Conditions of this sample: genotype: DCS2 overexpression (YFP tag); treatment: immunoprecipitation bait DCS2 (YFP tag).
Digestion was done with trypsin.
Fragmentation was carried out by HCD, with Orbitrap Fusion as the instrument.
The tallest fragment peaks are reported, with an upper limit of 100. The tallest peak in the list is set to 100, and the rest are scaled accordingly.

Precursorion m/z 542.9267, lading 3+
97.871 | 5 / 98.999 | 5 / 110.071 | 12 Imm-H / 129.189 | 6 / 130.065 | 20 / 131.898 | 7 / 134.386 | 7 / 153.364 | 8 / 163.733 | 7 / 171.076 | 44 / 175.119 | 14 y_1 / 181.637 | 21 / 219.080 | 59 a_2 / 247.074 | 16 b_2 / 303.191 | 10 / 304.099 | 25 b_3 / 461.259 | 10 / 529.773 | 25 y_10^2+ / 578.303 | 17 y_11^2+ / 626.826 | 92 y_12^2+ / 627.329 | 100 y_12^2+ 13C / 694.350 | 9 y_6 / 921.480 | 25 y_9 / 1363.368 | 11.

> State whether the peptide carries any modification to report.
Nope.

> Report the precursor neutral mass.
Subtract 1.00728 from the m/z and multiply the result by 3: 1625.758 Da.

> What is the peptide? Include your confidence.
1) DMGAPPHGGIAYGLDR - 0.99

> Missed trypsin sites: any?
No site was missed.

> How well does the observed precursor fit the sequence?
The calculated m/z is 542.9280, so the error is -2.3 ppm.